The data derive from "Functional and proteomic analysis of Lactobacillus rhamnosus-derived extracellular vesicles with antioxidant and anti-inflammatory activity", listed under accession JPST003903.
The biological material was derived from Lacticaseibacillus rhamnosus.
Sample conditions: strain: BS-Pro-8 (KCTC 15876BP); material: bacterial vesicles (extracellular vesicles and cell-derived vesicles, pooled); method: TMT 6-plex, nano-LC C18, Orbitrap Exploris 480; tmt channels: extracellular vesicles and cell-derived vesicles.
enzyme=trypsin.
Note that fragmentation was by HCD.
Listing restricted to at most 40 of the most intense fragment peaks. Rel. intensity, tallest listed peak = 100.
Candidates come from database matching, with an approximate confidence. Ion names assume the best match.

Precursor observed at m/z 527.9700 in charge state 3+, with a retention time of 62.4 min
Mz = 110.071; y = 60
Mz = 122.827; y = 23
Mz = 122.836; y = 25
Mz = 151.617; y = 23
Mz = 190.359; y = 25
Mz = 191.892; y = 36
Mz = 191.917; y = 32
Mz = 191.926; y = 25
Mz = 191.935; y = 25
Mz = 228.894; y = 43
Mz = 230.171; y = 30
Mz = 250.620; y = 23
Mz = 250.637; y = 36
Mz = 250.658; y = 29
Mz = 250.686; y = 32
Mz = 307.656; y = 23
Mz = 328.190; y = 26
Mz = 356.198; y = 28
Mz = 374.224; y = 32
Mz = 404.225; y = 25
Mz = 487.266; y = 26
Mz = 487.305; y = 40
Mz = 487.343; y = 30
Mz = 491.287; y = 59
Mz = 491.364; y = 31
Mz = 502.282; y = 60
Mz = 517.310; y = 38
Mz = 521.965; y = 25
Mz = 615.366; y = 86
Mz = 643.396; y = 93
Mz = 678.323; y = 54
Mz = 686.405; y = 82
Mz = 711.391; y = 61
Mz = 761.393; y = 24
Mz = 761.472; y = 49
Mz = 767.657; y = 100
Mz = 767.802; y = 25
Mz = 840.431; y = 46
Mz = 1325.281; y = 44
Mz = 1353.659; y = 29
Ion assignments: 110.071 = imm H; 230.171 = cleaved tag; 356.198 = y6++; 374.224 = b2+; 404.225 = y3+; 487.305 = b3+; 517.310 = y4+; 521.965 = parent-H2O+++; 643.396 = b5+; 711.391 = y6+; 840.431 = y7+
Candidates:
1. [+229.1629]-GSLVGVEGHIQTR | 99%
Elemental formula: C65[13C]4H117N20[15N]O21 | Monoisotopic mass: 1580.8837 Da | Error: +2.8 ppm | Intensity explained: 30% | Backbone bonds with an ion: 7 of 12 | Measured neutral mass: 1580.888 Da | Order taken from the database: G1-S2, V4-G5, G8-H9, Q11-R13